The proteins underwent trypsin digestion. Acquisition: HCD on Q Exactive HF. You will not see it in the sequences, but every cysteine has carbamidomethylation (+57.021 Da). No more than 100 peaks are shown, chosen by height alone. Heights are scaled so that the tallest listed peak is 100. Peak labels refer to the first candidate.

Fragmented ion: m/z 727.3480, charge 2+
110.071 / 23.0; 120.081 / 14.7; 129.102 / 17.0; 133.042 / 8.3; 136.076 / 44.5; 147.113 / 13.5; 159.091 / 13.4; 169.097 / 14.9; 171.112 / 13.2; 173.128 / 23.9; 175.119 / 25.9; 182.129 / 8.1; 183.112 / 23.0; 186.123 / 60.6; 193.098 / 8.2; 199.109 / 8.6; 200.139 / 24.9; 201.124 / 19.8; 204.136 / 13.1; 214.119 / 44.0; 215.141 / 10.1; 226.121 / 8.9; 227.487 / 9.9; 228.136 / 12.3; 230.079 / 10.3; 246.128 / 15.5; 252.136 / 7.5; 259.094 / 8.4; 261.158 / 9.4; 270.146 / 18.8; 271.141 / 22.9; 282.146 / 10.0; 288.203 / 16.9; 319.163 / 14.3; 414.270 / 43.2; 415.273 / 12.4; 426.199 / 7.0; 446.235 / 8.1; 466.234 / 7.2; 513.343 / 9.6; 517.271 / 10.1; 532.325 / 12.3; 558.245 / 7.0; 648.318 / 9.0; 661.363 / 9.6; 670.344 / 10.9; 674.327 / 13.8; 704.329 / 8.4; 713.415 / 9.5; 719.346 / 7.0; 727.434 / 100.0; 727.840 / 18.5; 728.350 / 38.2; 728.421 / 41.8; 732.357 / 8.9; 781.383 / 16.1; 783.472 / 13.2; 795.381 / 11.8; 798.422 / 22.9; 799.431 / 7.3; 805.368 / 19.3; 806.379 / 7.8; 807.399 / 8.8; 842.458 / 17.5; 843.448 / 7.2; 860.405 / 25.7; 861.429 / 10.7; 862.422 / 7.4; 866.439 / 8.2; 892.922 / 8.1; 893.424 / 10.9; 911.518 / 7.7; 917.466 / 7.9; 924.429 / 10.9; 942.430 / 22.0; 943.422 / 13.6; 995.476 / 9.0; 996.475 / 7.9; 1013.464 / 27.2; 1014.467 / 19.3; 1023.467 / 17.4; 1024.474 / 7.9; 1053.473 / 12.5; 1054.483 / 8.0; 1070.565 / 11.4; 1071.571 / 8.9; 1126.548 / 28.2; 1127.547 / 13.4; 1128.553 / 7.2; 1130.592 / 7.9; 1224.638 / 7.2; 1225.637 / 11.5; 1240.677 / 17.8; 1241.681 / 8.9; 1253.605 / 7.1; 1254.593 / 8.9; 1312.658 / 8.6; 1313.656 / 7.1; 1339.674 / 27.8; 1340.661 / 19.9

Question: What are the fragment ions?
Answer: 173.128 a2, 183.112 b2-H2O, 201.124 b2, 270.146 b3-H2O, 129.102 y1-H2O, 120.081 Imm-F, 147.113 y1, 1053.473 y9, 795.381 y7, 924.429 y8, 517.271 y5, 261.158 y2, 648.318 y6, 446.235 y4, 1054.483 y9 iso1, 1253.605 y11

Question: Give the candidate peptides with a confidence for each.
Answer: LSSLEEFMAANNK, probability 90%
Probable co-eluting peptide: NVGLDIEAEVPAVK, charge 2, m/z 727.40; its peaks: 214.119 b2, 271.141 b3, 414.270 y4, 513.343 y5, 1240.677 y12